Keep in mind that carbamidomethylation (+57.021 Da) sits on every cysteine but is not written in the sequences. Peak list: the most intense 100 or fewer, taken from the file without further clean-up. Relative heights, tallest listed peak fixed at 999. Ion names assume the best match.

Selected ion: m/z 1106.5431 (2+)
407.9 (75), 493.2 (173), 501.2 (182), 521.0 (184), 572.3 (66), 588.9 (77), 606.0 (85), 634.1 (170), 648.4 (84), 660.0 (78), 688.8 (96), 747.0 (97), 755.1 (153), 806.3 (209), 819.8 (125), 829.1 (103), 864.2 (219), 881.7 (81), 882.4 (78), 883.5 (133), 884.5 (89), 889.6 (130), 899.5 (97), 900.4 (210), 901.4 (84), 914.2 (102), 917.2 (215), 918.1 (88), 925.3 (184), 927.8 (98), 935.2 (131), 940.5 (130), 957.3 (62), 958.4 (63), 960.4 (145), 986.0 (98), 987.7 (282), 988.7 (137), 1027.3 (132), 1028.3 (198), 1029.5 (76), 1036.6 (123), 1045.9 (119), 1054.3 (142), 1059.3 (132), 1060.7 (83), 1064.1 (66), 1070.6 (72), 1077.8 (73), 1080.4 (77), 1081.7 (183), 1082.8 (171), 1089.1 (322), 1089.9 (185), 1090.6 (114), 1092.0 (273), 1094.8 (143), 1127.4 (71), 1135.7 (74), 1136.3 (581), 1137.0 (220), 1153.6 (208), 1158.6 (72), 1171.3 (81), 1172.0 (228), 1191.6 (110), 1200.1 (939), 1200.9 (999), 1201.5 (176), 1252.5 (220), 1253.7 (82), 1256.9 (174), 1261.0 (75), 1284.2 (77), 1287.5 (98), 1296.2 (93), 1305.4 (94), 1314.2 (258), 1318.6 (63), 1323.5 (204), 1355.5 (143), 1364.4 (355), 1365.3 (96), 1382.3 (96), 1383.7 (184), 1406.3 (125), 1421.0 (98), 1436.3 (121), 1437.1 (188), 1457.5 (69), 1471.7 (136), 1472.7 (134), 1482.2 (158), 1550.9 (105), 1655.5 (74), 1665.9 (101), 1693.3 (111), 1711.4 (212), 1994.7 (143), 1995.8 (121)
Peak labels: y4 at 501.2; y5 at 648.4; y7 at 806.3; y8 at 935.2; y12 at 1383.7; y9-H2O at 1080.4; a9 at 900.4
Proposed peptide: M(+15.99)VDGVVLVVDAYEGTM(+15.99)PQTR, 90%
Elemental formula: C94H154N24O33S2
Theoretical neutral mass: 2211.0552 Da
Share of listed intensity explained: 7%
Bond coverage: 5 of 19
Protein match: Large ribosomal subunit assembly factor BipA (bipA, A0A2T5IRC9)
Residues: 93-112
Taxon: Trichococcus patagoniensis
Stretches of unproven order: M1-V8, V9-Y12, G14-T15, P17-R20

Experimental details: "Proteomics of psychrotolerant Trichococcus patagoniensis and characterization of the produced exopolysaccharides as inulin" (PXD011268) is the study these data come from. The analysed material came from Trichococcus patagoniensis. Recorded for this sample: strain: DSM 18806T; material: cells; treatment: growth at 0 °C; extract: French press lysate, in-gel tryptic digest; fraction: gel slice b. Peptides were generated by digestion with trypsin. How were the spectra acquired? On LTQ Orbitrap, using CID. Fragment masses are of low resolution, good to about 0.5 m/z.